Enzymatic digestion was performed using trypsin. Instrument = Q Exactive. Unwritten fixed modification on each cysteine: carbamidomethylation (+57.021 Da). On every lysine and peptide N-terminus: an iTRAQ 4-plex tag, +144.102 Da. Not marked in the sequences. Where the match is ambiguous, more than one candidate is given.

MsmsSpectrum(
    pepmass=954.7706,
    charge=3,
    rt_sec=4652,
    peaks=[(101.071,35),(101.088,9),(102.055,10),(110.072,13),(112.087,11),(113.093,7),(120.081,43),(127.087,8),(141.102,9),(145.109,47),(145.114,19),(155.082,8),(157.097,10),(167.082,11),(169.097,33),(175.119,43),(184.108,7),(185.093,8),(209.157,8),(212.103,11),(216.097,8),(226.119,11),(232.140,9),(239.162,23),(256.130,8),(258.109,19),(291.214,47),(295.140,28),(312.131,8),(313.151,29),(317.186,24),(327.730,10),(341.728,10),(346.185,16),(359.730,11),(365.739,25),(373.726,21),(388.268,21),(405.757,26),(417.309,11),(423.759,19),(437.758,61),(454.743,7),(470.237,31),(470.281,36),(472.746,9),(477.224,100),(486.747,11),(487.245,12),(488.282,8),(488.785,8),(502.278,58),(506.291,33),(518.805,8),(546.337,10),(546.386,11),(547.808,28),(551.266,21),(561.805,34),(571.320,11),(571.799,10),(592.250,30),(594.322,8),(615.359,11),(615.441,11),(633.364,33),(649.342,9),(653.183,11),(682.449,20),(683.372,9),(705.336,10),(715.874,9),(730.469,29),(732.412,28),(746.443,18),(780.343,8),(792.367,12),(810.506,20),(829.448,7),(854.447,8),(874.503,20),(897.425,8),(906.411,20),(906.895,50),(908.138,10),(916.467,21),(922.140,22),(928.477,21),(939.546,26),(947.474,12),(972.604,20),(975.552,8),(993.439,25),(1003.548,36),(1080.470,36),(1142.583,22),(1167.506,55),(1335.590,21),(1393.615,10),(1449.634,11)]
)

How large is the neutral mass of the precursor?
The calculation (m/z − 1.00728) × 3 returns 2861.290 Da.

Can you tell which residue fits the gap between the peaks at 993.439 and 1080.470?
The distance between the peaks is 87.031, which fits the residue mass of serine (S), 87.032.

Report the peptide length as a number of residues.
Its length is 24 residues.

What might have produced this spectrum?
KM[Oxidation]S[Phospho]LQEPSQGGPASSSNSLDMNGR
How sure: 99%
Close rivals: none

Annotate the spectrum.
101.07: immonium Q; 102.06: immonium E; 112.09: immonium R-NH3; 145.11: intact tag; 175.12: y1; 209.16: b1(2+); 212.10: internal-GGP; 226.12: internal-GPA; 232.14: y2; 256.13: internal-PAS; 295.14: internal-PSQ-H2O; 313.15: internal-PSQ; 317.19: b3-H3PO4(2+); 346.19: y3; 373.73: b4-H3PO4(2+); 417.31: b1; 437.76: b5-H3PO4(2+); 477.22: y4; 486.75: b5(2+); 487.25: b5(2+) 13C; 502.28: b6-H3PO4(2+); 551.27: b6(2+); 592.25: y5; 594.32: b8-H3PO4(2+); 633.36: b3-H3PO4; 705.34: y6; 746.44: b4-H3PO4; 780.34: y16-H2O(2+); 792.37: y7; 874.50: b5-H3PO4; 906.41: y8; 993.44: y9; 1003.55: b6-H3PO4; 1080.47: y10; 1167.51: y11; 1335.59: y13; 1449.63: y15

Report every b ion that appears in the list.
b1, b5 and b6.

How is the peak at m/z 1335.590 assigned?
The ion at m/z 1335.590 is y13, corresponding to the last 13 residues (PASSSNSLDMNGR), charge 1+.